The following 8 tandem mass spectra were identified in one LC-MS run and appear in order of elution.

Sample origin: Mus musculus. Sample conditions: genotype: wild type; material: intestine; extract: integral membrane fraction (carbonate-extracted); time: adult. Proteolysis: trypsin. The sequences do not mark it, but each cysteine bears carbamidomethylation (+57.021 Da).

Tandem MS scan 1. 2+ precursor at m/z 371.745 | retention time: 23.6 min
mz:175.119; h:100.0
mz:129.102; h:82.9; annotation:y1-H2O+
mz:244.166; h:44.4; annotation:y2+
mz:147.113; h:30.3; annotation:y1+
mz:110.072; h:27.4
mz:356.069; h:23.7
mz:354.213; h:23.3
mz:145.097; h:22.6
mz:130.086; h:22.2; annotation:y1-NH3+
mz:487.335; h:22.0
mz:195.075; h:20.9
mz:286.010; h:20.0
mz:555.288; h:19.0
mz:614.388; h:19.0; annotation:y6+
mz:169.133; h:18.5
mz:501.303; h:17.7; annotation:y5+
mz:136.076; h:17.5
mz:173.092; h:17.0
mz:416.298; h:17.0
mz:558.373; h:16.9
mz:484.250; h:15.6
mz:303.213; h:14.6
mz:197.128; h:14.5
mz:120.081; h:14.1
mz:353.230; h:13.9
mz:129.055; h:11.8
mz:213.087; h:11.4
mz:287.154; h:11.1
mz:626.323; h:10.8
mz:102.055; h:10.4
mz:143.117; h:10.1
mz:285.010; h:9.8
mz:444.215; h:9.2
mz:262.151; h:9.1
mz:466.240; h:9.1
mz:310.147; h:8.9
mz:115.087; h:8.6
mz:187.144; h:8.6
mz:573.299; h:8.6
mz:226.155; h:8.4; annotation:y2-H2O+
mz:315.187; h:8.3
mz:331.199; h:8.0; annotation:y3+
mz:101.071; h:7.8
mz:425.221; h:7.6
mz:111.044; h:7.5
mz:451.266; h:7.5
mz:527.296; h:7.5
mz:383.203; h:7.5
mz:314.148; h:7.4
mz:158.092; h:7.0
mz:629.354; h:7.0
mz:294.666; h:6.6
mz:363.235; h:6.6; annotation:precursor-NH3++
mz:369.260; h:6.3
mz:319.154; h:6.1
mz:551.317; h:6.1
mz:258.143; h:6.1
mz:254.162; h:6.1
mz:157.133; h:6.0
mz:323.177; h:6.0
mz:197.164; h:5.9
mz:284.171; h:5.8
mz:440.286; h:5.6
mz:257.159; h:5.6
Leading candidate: KLAVSPK
Estimated probability: 99%
Runners-up: none found
Modified residues: none
Theoretical neutral mass: 741.4749 Da
Measured neutral mass: 741.475 Da
Probably co-isolated: RPETAAALKR (3+), giving y1+ 175.119, b2+ 254.162, y2+ 303.213, b3+ 383.203, y3+ 416.298, b4+ 484.250, y4+ 487.335, b5+ 555.288, y5+ 558.373, b6+ 626.323

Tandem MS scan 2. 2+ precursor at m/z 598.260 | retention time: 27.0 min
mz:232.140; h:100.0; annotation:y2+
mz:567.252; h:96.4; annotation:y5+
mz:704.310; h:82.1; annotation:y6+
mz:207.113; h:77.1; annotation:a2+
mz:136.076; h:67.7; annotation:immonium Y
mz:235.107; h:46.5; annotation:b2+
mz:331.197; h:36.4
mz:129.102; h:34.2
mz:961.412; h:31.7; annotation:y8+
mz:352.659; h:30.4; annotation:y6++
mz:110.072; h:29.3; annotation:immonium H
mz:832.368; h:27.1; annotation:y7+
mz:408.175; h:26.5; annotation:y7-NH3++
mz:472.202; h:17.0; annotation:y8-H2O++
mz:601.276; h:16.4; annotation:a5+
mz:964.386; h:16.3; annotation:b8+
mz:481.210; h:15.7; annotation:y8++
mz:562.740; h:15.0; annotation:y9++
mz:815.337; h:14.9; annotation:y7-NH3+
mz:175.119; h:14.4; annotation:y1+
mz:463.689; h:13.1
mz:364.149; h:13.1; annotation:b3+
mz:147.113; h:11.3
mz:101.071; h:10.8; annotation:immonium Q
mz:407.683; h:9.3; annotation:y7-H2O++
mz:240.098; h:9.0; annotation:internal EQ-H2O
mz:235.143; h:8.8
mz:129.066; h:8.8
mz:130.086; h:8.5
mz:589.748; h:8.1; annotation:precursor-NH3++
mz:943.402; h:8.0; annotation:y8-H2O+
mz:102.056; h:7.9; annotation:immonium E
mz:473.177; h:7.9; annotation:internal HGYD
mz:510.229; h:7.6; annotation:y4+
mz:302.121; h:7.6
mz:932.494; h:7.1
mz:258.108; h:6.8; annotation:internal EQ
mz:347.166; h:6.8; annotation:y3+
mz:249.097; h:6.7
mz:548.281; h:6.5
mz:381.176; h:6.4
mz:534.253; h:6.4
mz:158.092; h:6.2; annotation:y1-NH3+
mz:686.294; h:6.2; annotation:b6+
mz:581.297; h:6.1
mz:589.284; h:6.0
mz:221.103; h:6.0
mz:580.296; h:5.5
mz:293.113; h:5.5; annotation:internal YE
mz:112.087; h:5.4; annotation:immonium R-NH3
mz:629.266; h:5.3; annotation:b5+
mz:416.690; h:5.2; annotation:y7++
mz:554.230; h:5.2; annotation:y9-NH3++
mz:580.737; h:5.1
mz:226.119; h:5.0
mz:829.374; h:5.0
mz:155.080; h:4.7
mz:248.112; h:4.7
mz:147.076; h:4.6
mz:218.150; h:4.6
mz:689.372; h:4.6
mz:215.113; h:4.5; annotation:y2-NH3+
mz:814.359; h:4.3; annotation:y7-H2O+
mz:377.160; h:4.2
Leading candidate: AYEQHGYDGR
Estimated probability: 99%
Runners-up: none found
Modified residues: none
Theoretical neutral mass: 1194.5054 Da
Measured neutral mass: 1194.505 Da

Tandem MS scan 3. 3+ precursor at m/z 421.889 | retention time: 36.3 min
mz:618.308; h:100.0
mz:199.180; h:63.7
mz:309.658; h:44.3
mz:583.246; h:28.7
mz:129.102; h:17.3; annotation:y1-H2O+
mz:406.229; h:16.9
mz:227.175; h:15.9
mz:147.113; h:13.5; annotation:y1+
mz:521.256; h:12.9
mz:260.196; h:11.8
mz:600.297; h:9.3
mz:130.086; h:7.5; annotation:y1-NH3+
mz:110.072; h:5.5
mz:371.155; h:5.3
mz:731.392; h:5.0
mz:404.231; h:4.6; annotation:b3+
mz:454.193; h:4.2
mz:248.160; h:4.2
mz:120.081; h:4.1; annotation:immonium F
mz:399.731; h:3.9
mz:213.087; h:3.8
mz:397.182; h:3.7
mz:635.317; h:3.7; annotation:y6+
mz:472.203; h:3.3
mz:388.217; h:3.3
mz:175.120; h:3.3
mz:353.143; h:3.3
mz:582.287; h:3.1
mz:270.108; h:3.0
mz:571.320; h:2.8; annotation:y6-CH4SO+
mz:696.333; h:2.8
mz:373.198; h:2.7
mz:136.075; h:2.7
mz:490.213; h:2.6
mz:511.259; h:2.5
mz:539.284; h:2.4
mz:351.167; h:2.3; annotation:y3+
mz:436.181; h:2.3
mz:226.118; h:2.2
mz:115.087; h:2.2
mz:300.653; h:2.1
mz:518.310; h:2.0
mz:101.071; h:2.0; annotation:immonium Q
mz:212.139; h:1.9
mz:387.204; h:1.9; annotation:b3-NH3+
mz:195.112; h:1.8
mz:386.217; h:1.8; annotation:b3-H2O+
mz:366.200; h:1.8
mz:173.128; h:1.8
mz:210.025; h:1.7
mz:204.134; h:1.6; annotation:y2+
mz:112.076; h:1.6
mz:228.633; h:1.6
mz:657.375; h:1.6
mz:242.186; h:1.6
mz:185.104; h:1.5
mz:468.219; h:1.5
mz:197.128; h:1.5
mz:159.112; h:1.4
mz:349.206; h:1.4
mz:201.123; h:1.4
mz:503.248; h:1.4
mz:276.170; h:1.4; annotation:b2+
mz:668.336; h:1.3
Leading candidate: KFQPQGNIM(ox)GK
Estimated probability: 90%
Runners-up: none found
Modified residues: oxidation on M9
Theoretical neutral mass: 1262.6441 Da
Measured neutral mass: 1262.645 Da
Probably co-isolated: ILPDGTTK (2+), giving b2+ 227.175, y2+ 248.160, y3+ 349.206, y4+ 406.229, y5+ 521.256, y6+ 618.308, y7+ 731.392

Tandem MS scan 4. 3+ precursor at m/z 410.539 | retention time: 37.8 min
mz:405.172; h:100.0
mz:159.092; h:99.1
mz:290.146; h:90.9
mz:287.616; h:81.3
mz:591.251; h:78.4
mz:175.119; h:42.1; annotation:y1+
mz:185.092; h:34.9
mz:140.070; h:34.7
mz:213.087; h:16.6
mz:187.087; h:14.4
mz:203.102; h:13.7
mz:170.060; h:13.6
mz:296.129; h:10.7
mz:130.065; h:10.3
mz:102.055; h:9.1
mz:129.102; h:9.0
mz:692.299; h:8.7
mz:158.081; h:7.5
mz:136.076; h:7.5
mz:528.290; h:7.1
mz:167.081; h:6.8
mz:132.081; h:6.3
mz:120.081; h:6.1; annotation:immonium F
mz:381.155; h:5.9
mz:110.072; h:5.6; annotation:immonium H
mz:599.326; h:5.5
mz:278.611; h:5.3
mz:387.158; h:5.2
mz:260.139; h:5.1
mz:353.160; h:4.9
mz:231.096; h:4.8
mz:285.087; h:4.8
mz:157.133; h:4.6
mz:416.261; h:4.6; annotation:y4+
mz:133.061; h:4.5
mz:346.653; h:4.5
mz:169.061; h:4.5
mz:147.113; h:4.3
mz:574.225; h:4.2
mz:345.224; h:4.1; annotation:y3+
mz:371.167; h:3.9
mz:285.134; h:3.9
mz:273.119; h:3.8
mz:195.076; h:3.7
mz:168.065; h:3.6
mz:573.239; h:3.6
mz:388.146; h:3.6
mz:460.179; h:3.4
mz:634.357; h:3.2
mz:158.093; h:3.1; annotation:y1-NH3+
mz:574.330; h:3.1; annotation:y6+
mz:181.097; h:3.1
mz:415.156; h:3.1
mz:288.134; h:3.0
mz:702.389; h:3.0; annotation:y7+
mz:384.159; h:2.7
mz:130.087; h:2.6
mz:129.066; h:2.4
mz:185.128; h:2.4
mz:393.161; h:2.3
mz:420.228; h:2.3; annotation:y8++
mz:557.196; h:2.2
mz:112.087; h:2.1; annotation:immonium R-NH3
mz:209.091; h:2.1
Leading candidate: DQFHQGTAAVR
Estimated probability: 90%
Runners-up: none found
Modified residues: none
Theoretical neutral mass: 1228.5949 Da
Measured neutral mass: 1228.595 Da

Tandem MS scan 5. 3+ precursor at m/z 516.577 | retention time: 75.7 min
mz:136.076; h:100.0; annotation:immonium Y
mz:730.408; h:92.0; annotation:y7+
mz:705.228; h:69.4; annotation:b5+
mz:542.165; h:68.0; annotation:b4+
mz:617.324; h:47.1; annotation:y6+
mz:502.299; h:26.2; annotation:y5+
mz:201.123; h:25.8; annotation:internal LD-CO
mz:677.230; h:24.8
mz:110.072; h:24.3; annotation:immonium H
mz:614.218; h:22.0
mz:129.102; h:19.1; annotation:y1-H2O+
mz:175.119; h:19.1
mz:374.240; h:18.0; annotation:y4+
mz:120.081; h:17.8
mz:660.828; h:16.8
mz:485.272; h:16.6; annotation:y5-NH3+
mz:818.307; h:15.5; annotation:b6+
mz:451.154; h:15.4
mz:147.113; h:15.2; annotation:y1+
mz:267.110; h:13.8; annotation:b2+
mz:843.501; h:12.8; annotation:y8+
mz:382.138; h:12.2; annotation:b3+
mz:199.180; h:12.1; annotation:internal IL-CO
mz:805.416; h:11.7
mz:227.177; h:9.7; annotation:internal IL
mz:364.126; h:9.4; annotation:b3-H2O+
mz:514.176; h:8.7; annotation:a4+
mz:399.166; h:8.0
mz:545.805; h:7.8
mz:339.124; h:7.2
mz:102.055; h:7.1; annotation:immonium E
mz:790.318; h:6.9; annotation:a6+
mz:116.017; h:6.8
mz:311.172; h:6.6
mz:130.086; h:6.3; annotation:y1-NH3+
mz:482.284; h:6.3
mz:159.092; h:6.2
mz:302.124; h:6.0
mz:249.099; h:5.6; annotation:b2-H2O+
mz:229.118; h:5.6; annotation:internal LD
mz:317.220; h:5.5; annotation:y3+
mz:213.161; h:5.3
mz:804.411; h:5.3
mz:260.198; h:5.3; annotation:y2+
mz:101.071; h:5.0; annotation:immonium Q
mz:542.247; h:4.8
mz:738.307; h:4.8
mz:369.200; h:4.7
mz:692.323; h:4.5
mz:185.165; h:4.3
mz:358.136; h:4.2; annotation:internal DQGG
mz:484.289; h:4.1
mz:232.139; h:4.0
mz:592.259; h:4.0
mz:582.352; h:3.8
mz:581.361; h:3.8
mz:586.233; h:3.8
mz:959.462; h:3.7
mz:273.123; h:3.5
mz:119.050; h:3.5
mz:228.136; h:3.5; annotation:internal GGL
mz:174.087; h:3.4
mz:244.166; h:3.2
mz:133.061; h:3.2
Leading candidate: HEDCYILDQGGLK
Estimated probability: 99%
Runners-up: none found
Modified residues: only the fixed ones
Theoretical neutral mass: 1546.7086 Da
Organism: Mus musculus
Measured neutral mass: 1546.709 Da

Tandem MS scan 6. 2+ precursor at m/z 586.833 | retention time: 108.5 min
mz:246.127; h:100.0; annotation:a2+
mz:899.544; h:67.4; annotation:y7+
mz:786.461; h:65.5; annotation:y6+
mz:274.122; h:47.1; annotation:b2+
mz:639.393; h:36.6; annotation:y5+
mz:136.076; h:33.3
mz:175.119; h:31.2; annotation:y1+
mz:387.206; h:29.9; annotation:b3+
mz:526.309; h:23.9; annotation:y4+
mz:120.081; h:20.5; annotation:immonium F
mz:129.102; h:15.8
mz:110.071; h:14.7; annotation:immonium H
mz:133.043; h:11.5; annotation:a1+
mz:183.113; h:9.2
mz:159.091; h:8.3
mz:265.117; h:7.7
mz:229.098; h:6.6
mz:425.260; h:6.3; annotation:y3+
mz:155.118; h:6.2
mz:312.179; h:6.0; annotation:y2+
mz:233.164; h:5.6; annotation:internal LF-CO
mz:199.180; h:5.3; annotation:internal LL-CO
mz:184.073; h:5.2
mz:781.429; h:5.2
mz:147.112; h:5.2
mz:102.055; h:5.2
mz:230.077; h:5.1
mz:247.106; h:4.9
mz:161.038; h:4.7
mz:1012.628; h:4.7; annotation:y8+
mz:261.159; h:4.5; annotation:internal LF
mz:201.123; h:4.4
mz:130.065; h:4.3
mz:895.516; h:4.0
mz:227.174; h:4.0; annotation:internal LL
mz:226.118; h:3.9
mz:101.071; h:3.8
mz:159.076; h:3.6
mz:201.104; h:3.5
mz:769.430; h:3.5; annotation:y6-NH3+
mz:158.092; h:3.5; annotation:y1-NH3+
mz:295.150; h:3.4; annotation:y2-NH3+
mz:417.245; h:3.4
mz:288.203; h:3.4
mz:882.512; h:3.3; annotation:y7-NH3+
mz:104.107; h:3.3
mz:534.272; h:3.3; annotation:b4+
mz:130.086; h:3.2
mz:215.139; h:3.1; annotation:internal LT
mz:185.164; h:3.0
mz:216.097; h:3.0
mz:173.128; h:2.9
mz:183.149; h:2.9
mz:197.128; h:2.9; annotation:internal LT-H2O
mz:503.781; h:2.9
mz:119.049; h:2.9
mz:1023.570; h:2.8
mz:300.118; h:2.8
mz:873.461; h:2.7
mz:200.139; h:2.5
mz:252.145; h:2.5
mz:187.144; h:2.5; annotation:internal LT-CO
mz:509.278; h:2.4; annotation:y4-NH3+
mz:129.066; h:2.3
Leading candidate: CLLFLTLHR
Estimated probability: 99%
Runners-up: none found
Modified residues: only the fixed ones
Theoretical neutral mass: 1171.6536 Da
Organism: Mus musculus
Measured neutral mass: 1171.651 Da

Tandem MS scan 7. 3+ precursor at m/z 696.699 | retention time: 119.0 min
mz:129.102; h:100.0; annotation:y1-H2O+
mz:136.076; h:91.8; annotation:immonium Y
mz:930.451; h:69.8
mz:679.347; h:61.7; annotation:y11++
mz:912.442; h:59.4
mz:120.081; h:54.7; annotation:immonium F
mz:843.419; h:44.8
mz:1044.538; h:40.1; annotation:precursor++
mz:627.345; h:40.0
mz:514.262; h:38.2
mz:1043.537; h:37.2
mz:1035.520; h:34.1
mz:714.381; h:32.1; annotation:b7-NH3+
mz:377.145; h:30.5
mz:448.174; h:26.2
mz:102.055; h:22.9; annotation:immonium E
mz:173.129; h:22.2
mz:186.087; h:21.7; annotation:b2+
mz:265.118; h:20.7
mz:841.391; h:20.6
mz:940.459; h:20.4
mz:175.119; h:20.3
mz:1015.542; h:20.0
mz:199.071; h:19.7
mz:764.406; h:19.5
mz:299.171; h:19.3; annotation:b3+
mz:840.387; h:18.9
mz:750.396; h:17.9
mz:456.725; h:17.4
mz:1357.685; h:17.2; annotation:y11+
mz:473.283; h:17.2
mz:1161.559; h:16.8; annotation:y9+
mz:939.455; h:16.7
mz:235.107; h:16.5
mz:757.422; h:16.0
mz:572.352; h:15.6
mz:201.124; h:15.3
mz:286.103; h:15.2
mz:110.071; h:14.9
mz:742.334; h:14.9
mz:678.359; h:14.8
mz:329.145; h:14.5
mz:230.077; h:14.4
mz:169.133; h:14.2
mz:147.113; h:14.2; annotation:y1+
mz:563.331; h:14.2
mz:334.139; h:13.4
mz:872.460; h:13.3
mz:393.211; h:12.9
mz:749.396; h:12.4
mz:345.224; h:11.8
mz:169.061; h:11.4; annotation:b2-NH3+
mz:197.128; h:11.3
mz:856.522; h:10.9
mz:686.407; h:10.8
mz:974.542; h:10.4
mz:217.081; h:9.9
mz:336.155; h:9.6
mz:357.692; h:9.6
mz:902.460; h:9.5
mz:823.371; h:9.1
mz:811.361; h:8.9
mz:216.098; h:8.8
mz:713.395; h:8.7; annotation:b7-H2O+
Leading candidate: QGLLYGVPVSLKECFSYK
Estimated probability: 90%
Runners-up: none found
Modified residues: only the fixed ones
Theoretical neutral mass: 2087.0761 Da
Organism: Mus musculus
Measured neutral mass: 2087.075 Da

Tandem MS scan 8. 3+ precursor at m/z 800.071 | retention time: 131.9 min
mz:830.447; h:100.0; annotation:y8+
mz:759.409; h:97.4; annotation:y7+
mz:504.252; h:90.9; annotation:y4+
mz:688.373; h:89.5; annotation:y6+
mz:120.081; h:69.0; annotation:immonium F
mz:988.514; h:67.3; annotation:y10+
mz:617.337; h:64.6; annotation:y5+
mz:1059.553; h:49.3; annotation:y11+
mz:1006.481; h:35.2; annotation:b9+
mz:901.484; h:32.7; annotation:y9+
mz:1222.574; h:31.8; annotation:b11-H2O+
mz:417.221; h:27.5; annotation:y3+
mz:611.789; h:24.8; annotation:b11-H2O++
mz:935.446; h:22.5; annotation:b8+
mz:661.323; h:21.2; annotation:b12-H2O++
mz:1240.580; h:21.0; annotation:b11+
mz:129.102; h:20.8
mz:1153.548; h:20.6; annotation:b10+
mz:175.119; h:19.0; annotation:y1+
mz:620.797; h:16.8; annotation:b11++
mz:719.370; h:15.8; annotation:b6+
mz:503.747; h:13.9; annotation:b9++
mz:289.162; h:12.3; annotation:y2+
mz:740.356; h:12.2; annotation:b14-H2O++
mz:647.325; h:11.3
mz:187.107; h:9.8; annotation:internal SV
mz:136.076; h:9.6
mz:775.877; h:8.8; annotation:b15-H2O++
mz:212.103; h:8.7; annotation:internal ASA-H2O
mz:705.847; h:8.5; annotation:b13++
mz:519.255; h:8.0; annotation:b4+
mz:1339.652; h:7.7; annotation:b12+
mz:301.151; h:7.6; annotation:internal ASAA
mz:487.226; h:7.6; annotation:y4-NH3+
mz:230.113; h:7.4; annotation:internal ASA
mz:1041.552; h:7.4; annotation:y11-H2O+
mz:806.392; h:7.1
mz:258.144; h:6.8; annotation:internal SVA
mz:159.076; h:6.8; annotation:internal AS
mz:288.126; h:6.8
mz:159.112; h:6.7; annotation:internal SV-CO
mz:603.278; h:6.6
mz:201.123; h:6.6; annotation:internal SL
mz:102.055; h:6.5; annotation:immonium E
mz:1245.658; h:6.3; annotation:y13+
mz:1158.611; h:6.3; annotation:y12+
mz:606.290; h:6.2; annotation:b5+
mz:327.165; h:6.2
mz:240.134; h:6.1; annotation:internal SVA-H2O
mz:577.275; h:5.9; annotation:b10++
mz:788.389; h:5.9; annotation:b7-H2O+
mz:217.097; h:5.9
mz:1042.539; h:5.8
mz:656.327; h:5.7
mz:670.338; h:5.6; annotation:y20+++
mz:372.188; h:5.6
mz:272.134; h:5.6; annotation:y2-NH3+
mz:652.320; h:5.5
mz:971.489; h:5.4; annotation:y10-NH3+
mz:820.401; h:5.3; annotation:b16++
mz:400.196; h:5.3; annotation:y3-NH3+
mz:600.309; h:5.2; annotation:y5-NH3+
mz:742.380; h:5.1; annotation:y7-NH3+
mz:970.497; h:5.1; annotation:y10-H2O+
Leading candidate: KNFESLSEAFSVASAAAALSQNR
Estimated probability: 99%
Runners-up: none found
Modified residues: none
Theoretical neutral mass: 2397.1925 Da
Organism: Mus musculus
Measured neutral mass: 2397.191 Da